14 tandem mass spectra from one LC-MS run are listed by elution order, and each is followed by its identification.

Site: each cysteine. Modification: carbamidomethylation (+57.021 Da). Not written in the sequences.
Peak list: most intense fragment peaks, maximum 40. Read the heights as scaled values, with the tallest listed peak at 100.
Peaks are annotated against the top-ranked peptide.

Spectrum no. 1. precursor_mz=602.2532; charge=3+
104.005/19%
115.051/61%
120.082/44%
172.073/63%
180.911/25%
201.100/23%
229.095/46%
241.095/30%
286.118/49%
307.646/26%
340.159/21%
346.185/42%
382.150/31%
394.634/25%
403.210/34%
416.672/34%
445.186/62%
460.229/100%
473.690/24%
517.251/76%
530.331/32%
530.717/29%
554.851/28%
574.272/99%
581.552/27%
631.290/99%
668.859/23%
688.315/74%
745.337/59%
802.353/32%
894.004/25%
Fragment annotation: 346.185 [y(4)] | 403.210 [y(5)] | 460.229 [y(6)] | 517.251 [y(7)] | 574.272 [y(8)] | 631.290 [y(9)] | 688.315 [y(10)] | 745.337 [y(11)] | 802.353 [y(12)] | 115.051 [internal GG] | 172.073 [internal GGG] | 229.095 [internal GGGG] | 120.082 [imm F]
ID: FGGGGGGGGGGGGGGGGGGGGGGGGGGR
Match probability: 90%

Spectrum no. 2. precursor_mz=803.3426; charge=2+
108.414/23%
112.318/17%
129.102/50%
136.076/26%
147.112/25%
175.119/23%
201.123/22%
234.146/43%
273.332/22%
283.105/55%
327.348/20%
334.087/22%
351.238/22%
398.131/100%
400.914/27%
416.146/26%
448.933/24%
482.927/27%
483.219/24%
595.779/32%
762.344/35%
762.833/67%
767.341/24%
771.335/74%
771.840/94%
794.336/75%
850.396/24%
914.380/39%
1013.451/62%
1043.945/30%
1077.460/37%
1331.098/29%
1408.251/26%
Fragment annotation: 147.112 [y(1)] | 234.146 [y(2)] | 914.380 [y(7)] | 1077.460 [y(8)] | 595.779 [y(9)^2] | 416.146 [b(4)] | 129.102 [y(1)-18] | 850.396 [y(7)-64] | 283.105 [b(3)-18] | 398.131 [b(4)-18] | 794.336 [p-18^2] | 136.076 [imm Y]
ID: EGNDLYM(ox)EM(ox)KESK
Match probability: 90%

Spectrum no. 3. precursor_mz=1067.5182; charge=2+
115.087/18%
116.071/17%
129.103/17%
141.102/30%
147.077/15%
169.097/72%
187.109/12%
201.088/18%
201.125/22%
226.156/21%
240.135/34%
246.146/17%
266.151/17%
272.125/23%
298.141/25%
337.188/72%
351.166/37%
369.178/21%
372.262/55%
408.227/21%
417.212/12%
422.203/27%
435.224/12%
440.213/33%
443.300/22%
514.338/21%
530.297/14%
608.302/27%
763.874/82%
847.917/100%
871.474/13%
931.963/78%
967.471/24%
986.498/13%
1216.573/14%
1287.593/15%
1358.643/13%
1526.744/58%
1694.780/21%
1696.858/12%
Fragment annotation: 372.262 [y(3)] | 443.300 [y(4)] | 514.338 [y(5)] | 1216.573 [y(11)] | 1287.593 [y(12)] | 1358.643 [y(13)] | 1526.744 [y(15)] | 763.874 [y(15)^2] | 847.917 [y(17)^2] | 931.963 [y(19)^2] | 967.471 [y(20)^2] | 201.088 [b(2)] | 272.125 [b(3)] | 369.178 [b(4)] | 440.213 [b(5)] | 608.302 [b(7)] | 129.103 [y(1)-18] | 351.166 [b(4)-18] | 422.203 [b(5)-18] | 141.102 [internal AP-28] | 169.097 [internal AP] | 226.156 [internal PK] | 240.135 [internal AAP] | 266.151 [internal PAP] | 337.188 [internal APAP] | 408.227 [internal PAPAA]
ID: EAAPAPAPAAADDDEEVAAPKK
Match probability: 99%

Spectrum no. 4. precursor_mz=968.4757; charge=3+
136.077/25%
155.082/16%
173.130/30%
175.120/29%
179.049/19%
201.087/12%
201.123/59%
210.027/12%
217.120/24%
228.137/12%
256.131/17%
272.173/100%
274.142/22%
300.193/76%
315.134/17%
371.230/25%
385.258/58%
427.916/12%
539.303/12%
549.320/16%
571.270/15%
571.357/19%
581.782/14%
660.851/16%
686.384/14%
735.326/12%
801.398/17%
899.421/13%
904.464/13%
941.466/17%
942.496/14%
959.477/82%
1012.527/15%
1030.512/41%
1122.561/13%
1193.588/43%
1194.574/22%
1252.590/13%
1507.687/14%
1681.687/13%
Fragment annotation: 175.120 [y(1)] | 272.173 [y(2)] | 385.258 [y(3)] | 571.357 [y(5)] | 686.384 [y(6)] | 801.398 [y(7)] | 959.477 [y(9)] | 1030.512 [y(10)] | 1193.588 [y(11)] | 1507.687 [y(15)] | 201.123 [b(2)] | 300.193 [b(3)] | 371.230 [b(4)] | 1012.527 [b(11)] | 941.466 [y(9)-18] | 1122.561 [b(13)-18] | 173.130 [a(2)] | 201.087 [internal EA] | 228.137 [internal VAG] | 571.270 [internal PADSTV] | 136.077 [imm Y]
ID: TVVAPADSTVAGAGAGAGGEAYAGTDDSVLPR
Match probability: 90%

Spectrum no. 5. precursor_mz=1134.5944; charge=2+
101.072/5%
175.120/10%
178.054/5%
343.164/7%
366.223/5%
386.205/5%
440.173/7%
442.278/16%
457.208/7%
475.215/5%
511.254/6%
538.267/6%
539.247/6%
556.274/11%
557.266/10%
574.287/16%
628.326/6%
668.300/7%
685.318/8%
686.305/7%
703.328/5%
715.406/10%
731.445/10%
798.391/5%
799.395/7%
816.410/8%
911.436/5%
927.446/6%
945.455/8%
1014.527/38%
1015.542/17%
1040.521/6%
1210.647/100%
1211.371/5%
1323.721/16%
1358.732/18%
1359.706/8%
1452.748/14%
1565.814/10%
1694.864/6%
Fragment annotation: 175.120 [y(1)] | 442.278 [y(4)] | 715.406 [y(7)] | 1014.527 [y(10)] | 1210.647 [y(12)] | 1323.721 [y(13)] | 1452.748 [y(14)] | 1694.864 [y(16)] | 475.215 [b(5)] | 574.287 [b(6)] | 703.328 [b(7)] | 816.410 [b(8)] | 945.455 [b(9)] | 343.164 [b(4)-18] | 457.208 [b(5)-18] | 556.274 [b(6)-18] | 557.266 [b(6)-17] | 685.318 [b(7)-18] | 686.305 [b(7)-17] | 798.391 [b(8)-18] | 799.395 [b(8)-17] | 927.446 [b(9)-18] | 1040.521 [b(10)-18] | 386.205 [internal ATNV]
ID: STATNVEIELPVPSDATTPAVR
Match probability: 90%

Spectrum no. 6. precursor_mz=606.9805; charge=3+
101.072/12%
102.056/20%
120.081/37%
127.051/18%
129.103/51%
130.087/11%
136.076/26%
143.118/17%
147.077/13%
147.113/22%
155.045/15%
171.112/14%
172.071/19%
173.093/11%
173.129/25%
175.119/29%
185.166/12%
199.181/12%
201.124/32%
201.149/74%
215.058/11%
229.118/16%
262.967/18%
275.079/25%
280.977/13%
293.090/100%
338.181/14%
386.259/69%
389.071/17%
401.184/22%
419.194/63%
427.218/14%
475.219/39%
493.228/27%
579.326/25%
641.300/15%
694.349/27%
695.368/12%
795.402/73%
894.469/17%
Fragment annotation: 175.119 [y(1)] | 338.181 [y(2)] | 579.326 [y(4)] | 694.349 [y(5)] | 795.402 [y(6)] | 894.469 [y(7)] | 172.071 [b(2)] | 155.045 [b(2)-17] | 427.218 [internal PTVE] | 101.072 [imm Q] | 102.056 [imm E] | 136.076 [imm Y]
ID: GNPTVEVDLVTDQLYR
Match probability: 90%

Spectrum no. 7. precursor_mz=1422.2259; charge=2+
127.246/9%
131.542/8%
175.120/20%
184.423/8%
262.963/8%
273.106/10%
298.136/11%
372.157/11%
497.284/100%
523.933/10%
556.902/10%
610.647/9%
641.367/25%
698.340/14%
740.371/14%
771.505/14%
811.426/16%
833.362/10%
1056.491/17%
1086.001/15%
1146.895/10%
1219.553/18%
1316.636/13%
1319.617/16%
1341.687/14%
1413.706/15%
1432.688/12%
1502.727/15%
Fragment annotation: 175.120 [y(1)] | 497.284 [y(5)] | 740.371 [y(7)] | 1056.491 [y(10)] | 1219.553 [y(11)] | 1502.727 [y(14)] | 698.340 [b(6)] | 811.426 [b(7)] | 1341.687 [b(12)] | 1413.706 [p-17^2]
ID: VINEQNISESKVALVYGQMNEPPGAR
Match probability: 90%

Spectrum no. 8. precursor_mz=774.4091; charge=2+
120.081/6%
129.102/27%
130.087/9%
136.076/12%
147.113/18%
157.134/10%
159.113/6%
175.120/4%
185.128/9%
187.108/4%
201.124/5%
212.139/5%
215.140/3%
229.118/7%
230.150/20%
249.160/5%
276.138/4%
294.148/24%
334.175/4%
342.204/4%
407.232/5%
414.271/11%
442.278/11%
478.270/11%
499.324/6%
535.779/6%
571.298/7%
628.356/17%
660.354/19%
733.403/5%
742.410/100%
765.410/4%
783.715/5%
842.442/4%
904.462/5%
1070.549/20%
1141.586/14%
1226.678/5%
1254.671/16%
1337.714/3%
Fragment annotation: 147.113 [y(1)] | 294.148 [y(2)] | 407.232 [y(3)] | 478.270 [y(4)] | 660.354 [y(12)^2] | 229.118 [b(2)] | 342.204 [b(3)] | 1070.549 [b(10)] | 535.779 [b(10)^2] | 1141.586 [b(11)] | 571.298 [b(11)^2] | 1254.671 [b(12)] | 129.102 [y(1)-18] | 130.087 [y(1)-17] | 230.150 [y(2)-64] | 276.138 [y(2)-18] | 414.271 [y(4)-64] | 628.356 [y(12)-64^2] | 1337.714 [b(13)-64] | 201.124 [a(2)] | 1226.678 [a(12)] | 742.410 [p-64^2] | 765.410 [p-18^2]
ID: LDLAGRDLTDALM(ox)K
Match probability: 90%

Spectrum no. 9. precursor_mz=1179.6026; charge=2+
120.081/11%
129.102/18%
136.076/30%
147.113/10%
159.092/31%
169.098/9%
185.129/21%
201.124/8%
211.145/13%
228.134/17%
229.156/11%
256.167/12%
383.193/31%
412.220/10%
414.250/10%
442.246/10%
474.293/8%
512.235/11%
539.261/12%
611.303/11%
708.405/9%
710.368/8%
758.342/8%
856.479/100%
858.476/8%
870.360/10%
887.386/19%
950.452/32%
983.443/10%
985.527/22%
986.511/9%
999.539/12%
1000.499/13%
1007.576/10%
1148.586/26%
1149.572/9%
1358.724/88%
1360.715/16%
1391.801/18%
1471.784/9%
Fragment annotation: 147.113 [y(1)] | 474.293 [y(4)] | 856.479 [y(8)] | 985.527 [y(9)] | 1148.586 [y(10)] | 1358.724 [y(12)] | 185.129 [b(2)] | 256.167 [b(3)] | 442.246 [b(4)] | 758.342 [b(7)] | 887.386 [b(8)] | 129.102 [y(1)-18] | 229.156 [y(2)-17] | 539.261 [b(5)-17] | 870.360 [b(8)-17] | 983.443 [b(9)-17] | 414.250 [a(4)] | 211.145 [internal LP] | 383.193 [internal PGLD] | 512.235 [internal PGLDE] | 611.303 [internal PGLDEV] | 136.076 [imm Y] | 159.092 [imm W]
ID: IAAWNSDELPIYEPGLDEVVK
Match probability: 99%

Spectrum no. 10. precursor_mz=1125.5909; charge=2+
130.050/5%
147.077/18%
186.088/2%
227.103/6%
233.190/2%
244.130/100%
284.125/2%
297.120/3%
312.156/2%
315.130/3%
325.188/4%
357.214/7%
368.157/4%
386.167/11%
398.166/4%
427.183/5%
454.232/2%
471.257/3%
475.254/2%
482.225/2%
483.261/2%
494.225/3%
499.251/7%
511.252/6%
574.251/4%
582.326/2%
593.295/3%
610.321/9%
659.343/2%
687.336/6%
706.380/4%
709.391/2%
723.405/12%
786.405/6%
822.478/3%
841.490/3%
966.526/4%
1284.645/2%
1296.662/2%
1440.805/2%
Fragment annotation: 147.077 [y(1)] | 244.130 [y(2)] | 357.214 [y(3)] | 966.526 [y(9)] | 315.130 [b(3)] | 386.167 [b(4)] | 499.251 [b(5)] | 1284.645 [b(12)] | 130.050 [y(1)-17] | 227.103 [y(2)-17] | 297.120 [b(3)-18] | 368.157 [b(4)-18] | 482.225 [b(5)-17] | 471.257 [a(5)] | 186.088 [internal AN] | 284.125 [internal PGE] | 312.156 [internal PDV] | 398.166 [internal PGEN] | 427.183 [internal PDVD] | 475.254 [internal VDFI] | 511.252 [internal PGENL] | 574.251 [internal PDVDF] | 610.321 [internal PGENLV] | 687.336 [internal PDVDFI]
ID: EANAIPDVDFIVPGENLVIPQ
Match probability: 90%

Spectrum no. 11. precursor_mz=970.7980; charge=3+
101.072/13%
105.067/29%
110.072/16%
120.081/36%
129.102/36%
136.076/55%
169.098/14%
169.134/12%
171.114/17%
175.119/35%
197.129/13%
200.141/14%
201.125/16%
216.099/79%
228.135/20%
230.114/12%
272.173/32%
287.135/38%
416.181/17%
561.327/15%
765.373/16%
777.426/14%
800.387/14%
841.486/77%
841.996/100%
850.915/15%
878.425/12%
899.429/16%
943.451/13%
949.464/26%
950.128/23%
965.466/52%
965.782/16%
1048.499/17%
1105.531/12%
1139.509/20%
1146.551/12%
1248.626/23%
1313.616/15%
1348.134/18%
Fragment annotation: 175.119 [y(1)] | 1139.509 [y(9)] | 1348.134 [y(24)^2] | 216.099 [b(2)] | 287.135 [b(3)] | 416.181 [b(4)] | 800.387 [b(15)^2] | 850.915 [b(16)^2] | 965.466 [b(19)^2] | 200.141 [y(3)-17^2] | 1146.551 [y(10)-64] | 949.464 [p-64^3] | 230.114 [internal TAG] | 101.072 [imm Q] | 110.072 [imm H] | 136.076 [imm Y]
ID: SQAETGEIKGHYLNATAGTCEEM(ox)LKR
Match probability: 90%

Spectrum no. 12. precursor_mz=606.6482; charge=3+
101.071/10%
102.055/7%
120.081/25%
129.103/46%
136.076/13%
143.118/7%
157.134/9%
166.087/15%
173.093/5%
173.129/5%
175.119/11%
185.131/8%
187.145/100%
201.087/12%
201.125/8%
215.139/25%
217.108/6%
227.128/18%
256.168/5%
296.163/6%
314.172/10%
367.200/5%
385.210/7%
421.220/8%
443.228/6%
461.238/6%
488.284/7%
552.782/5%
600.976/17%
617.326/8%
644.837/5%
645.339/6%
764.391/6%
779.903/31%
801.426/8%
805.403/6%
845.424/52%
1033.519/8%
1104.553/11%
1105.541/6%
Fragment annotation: 175.119 [y(1)] | 488.284 [y(4)] | 617.326 [y(5)] | 764.391 [y(6)] | 779.903 [y(13)^2] | 845.424 [y(14)^2] | 421.220 [b(7)^2] | 600.976 [p-17^3] | 296.163 [internal ELA-18] | 314.172 [internal ELA] | 102.055 [imm E] | 120.081 [imm F]
ID: KMNVRPDVNFEELAR
Match probability: 99%

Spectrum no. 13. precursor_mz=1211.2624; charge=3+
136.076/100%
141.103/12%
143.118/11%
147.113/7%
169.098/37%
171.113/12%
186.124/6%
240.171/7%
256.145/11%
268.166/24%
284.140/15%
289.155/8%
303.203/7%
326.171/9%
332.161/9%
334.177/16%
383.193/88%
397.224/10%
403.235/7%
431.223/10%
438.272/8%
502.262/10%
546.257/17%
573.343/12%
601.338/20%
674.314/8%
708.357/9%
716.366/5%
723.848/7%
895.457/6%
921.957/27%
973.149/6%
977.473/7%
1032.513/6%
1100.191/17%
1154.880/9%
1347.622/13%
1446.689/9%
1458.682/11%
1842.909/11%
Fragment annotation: 147.113 [y(1)] | 303.203 [y(3)] | 895.457 [y(8)] | 1032.513 [y(9)] | 1347.622 [y(12)] | 674.314 [y(12)^2] | 1446.689 [y(13)] | 723.848 [y(13)^2] | 1842.909 [y(16)] | 921.957 [y(16)^2] | 171.113 [b(2)] | 334.177 [b(3)] | 601.338 [b(6)] | 716.366 [b(7)] | 977.473 [y(17)-17^2] | 143.118 [a(2)] | 573.343 [a(6)] | 141.103 [internal PA-28] | 169.098 [internal PA] | 256.145 [internal PW-28] | 268.166 [internal PAV] | 284.140 [internal PW] | 326.171 [internal DPL] | 332.161 [internal YPA] | 383.193 [internal PAVD] | 397.224 [internal PWI] | 136.076 [imm Y]
ID: GIYPAVDPLDSTSTMLQPWIVGEEHYETAQGVK
Match probability: 90%

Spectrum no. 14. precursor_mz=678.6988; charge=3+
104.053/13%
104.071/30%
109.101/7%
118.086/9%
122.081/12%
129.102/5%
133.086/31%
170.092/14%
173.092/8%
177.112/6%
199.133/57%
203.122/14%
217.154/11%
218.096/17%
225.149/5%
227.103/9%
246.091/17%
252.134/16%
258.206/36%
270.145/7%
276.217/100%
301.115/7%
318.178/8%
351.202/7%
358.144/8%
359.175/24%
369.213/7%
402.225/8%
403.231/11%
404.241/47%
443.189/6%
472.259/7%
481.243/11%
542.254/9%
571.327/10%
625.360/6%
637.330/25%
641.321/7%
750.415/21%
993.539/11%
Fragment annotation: 318.178 [y(3)] | 481.243 [y(4)] | 637.330 [y(6)] | 750.415 [y(7)] | 993.539 [y(10)] | 246.091 [b(2)] | 359.175 [b(3)] | 472.259 [b(4)] | 571.327 [b(5)] | 129.102 [y(1)-18] | 218.096 [a(2)] | 358.144 [internal PEM] | 104.053 [imm M]
ID: NMIIVPEMIGSVIGVYNGK
Match probability: 99%

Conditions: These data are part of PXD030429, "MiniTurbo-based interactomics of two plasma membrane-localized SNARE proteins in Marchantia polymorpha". The analysed material came from Marchantia polymorpha. Enzyme used for proteolysis: trypsin. The mass spectrometer used was Q Exactive, with HCD as the fragmentation method.